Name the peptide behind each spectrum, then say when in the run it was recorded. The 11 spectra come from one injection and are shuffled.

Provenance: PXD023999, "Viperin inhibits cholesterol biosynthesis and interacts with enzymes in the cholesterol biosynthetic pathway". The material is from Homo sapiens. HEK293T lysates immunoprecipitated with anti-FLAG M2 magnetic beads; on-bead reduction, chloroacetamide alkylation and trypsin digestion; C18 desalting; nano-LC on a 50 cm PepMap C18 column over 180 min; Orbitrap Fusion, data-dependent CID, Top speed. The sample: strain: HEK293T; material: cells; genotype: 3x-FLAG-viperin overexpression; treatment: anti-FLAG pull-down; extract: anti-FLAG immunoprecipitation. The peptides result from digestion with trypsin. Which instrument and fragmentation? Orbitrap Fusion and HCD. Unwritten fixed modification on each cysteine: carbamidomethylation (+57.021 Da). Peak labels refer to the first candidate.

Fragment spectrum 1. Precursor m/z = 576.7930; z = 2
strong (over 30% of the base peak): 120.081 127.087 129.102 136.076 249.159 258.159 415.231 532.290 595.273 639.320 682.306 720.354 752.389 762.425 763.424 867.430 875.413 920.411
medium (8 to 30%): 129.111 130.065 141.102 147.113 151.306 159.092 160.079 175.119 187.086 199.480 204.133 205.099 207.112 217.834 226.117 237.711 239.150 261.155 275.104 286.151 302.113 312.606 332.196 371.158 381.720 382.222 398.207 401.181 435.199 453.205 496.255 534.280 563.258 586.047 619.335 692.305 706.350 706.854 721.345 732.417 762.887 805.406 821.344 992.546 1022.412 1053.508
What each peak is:
mz,ion
147.113,y1
261.155,y2
415.231,y4
639.320,y6
867.430,y8
1053.508,y9
286.151,b2
401.181,b3
129.102,y1-H2O
496.255,b4-H2O
258.159,a2
453.205,DISH internal
159.092,immonium W
Leading candidate: VWDISHPGNK
Certainty: 99%
Eluted at 57.2 min

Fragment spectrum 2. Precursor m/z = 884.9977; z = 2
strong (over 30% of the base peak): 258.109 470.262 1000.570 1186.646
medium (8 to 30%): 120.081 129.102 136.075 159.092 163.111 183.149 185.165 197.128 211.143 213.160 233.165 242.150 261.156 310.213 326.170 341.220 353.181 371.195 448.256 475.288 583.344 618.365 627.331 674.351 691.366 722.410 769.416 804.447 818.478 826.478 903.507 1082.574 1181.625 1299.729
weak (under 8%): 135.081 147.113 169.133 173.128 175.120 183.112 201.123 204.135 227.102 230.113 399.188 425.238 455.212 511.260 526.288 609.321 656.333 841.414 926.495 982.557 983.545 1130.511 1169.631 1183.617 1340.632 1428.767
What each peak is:
mz,ion
147.113,y1
261.156,y2
475.288,y4
691.366,y6
804.447,y7
903.507,y8
1000.570,y9
1186.646,y10
1299.729,y11
1428.767,y12
213.160,b2
341.220,b3
470.262,b4
583.344,b5
769.416,b6
129.102,y1-H2O
982.557,y9-H2O
983.545,y9-NH3
1169.631,y10-NH3
185.165,a2
169.133,PV-CO internal
173.128,LS-CO internal
183.112,LS-H2O internal
197.128,PV internal
201.123,LS internal
230.113,QE-CO internal
242.150,IQ internal
258.109,QE internal
310.213,PVL internal
353.181,IQE-H2O internal
371.195,IQE internal
526.288,PVLSE internal
627.331,PVLSET internal
159.092,immonium W
Leading candidate: VIQEIWPVLSETLNK
Certainty: 99%
Eluted at 136.2 min

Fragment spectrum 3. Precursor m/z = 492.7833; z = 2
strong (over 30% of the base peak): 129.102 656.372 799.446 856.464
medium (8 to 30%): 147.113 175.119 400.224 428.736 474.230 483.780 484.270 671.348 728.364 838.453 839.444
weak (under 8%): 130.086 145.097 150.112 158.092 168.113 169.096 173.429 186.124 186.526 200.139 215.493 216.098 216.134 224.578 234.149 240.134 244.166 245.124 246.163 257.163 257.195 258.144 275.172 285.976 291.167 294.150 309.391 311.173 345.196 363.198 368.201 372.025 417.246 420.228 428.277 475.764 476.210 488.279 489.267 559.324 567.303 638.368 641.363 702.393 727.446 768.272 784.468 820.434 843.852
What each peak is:
mz,ion
147.113,y1
234.149,y2
291.167,y3
489.267,y5
702.393,y7
799.446,y8
400.224,y8^2+
856.464,y9
428.736,y9^2+
186.124,b2
838.453,b9
129.102,y1-H2O
130.086,y1-NH3
216.134,y2-H2O
839.444,y9-NH3
420.228,y9-NH3^2+
168.113,b2-H2O
169.096,b2-NH3
820.434,b9-H2O
483.780,precursor-H2O^2+
484.270,precursor-NH3^2+
Leading candidate: KGPGRPTGSK
Certainty: 99%
Apparently also in the isolation window: AKKPAAAAGAK (2+, m/z 492.30): b2 200.139, y3 275.172, y5 417.246, y6 488.279, y7 559.324, y8 656.372, y9 784.468
Eluted at 22.0 min

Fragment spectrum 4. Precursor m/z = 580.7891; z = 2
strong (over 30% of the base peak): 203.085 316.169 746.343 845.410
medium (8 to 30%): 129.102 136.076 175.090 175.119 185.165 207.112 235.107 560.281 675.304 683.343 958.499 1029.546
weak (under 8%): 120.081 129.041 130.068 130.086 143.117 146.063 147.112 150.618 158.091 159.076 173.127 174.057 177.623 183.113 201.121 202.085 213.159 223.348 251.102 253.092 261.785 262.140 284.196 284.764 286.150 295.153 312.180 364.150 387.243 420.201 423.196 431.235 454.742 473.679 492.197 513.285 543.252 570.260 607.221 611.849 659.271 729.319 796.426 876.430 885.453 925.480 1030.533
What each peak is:
mz,ion
175.119,y1
431.235,y3
560.281,y4
675.304,y5
746.343,y6
845.410,y7
958.499,y8
203.085,b2
316.169,b3
158.091,y1-NH3
286.150,y2-NH3
543.252,y4-NH3
729.319,y6-NH3
175.090,a2
185.165,LV-CO internal
213.159,LV internal
284.196,ALV internal
Leading candidate: MALVADEQQR
Certainty: 99%
Eluted at 59.4 min

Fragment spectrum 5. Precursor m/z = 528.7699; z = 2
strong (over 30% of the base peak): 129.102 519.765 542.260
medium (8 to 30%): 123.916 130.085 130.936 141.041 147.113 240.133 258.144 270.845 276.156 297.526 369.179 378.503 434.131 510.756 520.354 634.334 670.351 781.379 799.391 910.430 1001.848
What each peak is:
mz,ion
147.113,y1
276.156,y2
542.260,y4
670.351,y5
799.391,y6
258.144,b2
781.379,b6
910.430,b7
129.102,y1-H2O
130.085,y1-NH3
240.133,b2-H2O
369.179,b3-H2O
634.334,b5-H2O
519.765,precursor-H2O^2+
Leading candidate: EKEKHEEK
Certainty: 99%
Eluted at 20.2 min

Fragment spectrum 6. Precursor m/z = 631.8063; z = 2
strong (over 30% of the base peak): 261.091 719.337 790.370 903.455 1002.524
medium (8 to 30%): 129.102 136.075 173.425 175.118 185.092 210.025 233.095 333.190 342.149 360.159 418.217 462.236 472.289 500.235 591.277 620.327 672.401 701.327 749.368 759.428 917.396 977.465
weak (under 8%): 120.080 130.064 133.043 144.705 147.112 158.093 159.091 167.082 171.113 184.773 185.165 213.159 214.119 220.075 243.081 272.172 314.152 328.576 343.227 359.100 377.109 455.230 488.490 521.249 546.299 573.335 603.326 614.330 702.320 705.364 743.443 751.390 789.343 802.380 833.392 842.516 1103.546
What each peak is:
mz,ion
175.118,y1
333.190,y3
462.236,y4
591.277,y5
719.337,y6
790.370,y7
903.455,y8
1002.524,y9
261.091,b2
360.159,b3
158.093,y1-NH3
701.327,y6-H2O
243.081,b2-H2O
342.149,b3-H2O
455.230,b4-H2O
233.095,a2
185.165,VL-CO internal
213.159,VL internal
Leading candidate: EMVLAQEESAR
Certainty: 99%
Eluted at 63.0 min

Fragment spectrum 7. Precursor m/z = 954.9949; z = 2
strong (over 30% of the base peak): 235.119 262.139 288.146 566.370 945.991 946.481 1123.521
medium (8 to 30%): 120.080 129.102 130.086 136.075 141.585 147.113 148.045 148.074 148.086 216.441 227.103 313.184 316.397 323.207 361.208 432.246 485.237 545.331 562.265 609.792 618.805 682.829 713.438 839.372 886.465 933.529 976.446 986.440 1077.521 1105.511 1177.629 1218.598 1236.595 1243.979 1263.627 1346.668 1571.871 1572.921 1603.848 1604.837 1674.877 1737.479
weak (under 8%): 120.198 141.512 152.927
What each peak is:
mz,ion
147.113,y1
262.139,y2
361.208,y3
432.246,y4
545.331,y5
933.529,y8
1177.629,y10
1603.848,y14
1674.877,y15
886.465,y16^2+
235.119,b2
976.446,b9
1123.521,b10
562.265,b10^2+
1236.595,b11
618.805,b11^2+
682.829,b12^2+
129.102,y1-H2O
130.086,y1-NH3
288.146,b3-H2O
1105.511,b10-H2O
1218.598,b11-H2O
609.792,b11-H2O^2+
1346.668,b12-H2O
945.991,precursor-H2O^2+
946.481,precursor-NH3^2+
485.237,QQLD internal
120.080,immonium F
Leading candidate: HPAGQQLDEFLQLAVDK
Certainty: 99%
Eluted at 120.3 min

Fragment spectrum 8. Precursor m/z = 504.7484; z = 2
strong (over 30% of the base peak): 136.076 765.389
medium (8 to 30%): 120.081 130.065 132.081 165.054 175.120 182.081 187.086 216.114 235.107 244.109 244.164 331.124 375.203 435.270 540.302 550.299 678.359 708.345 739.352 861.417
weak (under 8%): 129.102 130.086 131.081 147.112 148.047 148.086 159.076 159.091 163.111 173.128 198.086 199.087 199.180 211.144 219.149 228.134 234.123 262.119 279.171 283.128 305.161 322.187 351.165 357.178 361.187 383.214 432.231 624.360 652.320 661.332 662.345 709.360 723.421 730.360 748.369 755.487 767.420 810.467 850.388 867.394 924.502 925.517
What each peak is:
mz,ion
175.120,y1
322.187,y2
435.270,y3
550.299,y4
678.359,y5
765.389,y6
244.109,b2
305.161,y2-NH3
661.332,y5-NH3
748.369,y6-NH3
216.114,a2
331.124,SQD internal
357.178,QDL internal
120.081,immonium F
159.091,immonium W
Leading candidate: GWSQDLFR
Certainty: 99%
Eluted at 97.9 min

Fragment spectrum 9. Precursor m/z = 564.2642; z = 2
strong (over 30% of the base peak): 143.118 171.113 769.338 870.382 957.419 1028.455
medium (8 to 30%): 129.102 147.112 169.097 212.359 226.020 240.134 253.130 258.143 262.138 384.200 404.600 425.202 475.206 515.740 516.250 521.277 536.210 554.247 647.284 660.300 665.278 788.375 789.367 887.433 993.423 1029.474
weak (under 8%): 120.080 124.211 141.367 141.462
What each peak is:
mz,ion
147.112,y1
262.138,y2
425.202,y3
554.247,y4
769.338,y6
870.382,y7
957.419,y8
1028.455,y9
171.113,b2
258.143,b3
129.102,y1-H2O
665.278,y5-NH3
240.134,b3-H2O
143.118,a2
Leading candidate: VASTSQEYDK
Certainty: 99%
Eluted at 32.6 min

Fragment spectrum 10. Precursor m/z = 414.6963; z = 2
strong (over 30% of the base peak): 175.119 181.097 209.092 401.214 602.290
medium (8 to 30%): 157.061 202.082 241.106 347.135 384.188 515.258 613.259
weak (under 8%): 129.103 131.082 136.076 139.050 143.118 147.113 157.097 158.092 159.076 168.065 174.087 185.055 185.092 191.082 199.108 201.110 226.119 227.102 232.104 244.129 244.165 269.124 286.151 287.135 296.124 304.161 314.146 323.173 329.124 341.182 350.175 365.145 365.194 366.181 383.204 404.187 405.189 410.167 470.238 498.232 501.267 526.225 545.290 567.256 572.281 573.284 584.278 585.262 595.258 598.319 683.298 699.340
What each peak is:
mz,ion
175.119,y1
304.161,y2
401.214,y3
515.258,y4
602.290,y5
699.340,y6
350.175,y6^2+
227.102,b2
158.092,y1-NH3
286.151,y2-H2O
287.135,y2-NH3
383.204,y3-H2O
384.188,y3-NH3
498.232,y4-NH3
584.278,y5-H2O
585.262,y5-NH3
209.092,b2-H2O
296.124,b3-H2O
410.167,b4-H2O
199.108,a2
157.097,PS-CO internal
174.087,SN-CO internal
185.092,PS internal
202.082,SN internal
Leading candidate: EPSNPER
Certainty: 99%
Eluted at 26.5 min

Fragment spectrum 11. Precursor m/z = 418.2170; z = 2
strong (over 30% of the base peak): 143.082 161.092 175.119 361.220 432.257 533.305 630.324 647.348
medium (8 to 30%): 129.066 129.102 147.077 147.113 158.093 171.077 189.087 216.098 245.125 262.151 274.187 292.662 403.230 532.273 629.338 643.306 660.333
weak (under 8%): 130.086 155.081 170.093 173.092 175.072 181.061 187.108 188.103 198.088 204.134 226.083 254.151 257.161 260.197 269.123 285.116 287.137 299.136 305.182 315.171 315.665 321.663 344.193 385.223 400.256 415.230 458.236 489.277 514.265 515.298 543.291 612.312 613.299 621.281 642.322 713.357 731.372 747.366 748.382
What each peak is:
mz,ion
175.119,y1
262.151,y2
361.220,y3
432.257,y4
533.305,y5
647.348,y6
189.087,b2
158.093,y1-NH3
245.125,y2-NH3
344.193,y3-NH3
415.230,y4-NH3
515.298,y5-H2O
629.338,y6-H2O
630.324,y6-NH3
315.171,y6-H2O^2+
315.665,y6-NH3^2+
731.372,y7-NH3
171.077,b2-H2O
285.116,b3-H2O
643.306,b7-H2O
161.092,a2
155.081,TA-H2O internal
173.092,TA internal
187.108,VS internal
188.103,TN-CO internal
198.088,TN-H2O internal
216.098,TN internal
269.123,NTA-H2O internal
287.137,NTA internal
Leading candidate: STNTAVSR
Certainty: 99%
Apparently also in the isolation window: SSQEEVR (2+, m/z 417.70): b2 175.072, y2 274.187, y3 403.230, y4 532.273, y5 660.333, y6 747.366
Eluted at 26.2 min